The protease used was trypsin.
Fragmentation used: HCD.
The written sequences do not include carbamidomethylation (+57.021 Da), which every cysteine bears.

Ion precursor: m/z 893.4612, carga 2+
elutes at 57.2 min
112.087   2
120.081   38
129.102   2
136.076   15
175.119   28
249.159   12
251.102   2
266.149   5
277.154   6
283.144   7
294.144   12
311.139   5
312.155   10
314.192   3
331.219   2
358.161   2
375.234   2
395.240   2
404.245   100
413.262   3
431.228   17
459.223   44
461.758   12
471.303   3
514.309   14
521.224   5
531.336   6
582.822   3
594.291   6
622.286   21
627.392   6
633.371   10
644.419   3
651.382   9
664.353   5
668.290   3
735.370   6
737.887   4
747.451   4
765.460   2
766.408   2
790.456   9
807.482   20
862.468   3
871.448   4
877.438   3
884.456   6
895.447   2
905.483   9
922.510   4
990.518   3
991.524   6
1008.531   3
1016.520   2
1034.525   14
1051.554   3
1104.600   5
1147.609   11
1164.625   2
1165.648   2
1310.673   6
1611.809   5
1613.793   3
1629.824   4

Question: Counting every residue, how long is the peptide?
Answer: Residues: 14.

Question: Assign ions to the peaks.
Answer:
- y1 +R, 175.119
- y2 +R, 331.219
- y4 +TV, 531.336
- y5 +L, 644.419
- y6 +Y, 807.482
- y7 +D, 922.510
- y7++, 461.758
- y8 +E, 1051.554
- y9 +L, 1164.625
- y9++, 582.822
- y10++ +Y, 664.353
- y11++ +F, 737.887
- b3 +(pyro)-QTV, 312.155
- b4 +F, 459.223
- b5 +Y, 622.286
- b6 +L, 735.370
- b13, 1611.809
- y2-NH3, 314.192
- y3-NH3, 413.262
- y4-NH3, 514.309
- y5-NH3, 627.392
- y6-NH3, 790.456
- y7-NH3, 905.483
- y8-NH3, 1034.525
- y9-NH3, 1147.609
- y10-NH3, 1310.673
- b3-H2O, 294.144
- a4, 431.228
- a5, 594.291
- precursor-H2O++, 884.456
- YL-CO internal, 249.159
- YL internal, 277.154
- FY-CO internal, 283.144
- FY internal, 311.139
- LED internal, 358.161
- YLED internal, 521.224
- R-NH3 immonium, 112.087
- F immonium, 120.081
- Y immonium, 136.076

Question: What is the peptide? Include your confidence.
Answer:
1) (pyro)-QTVFYLEDYLTVRR (0.99)

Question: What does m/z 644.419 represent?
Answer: That peak, m/z 644.419, is y5: the last 5 residues (LTVRR), charge 1+.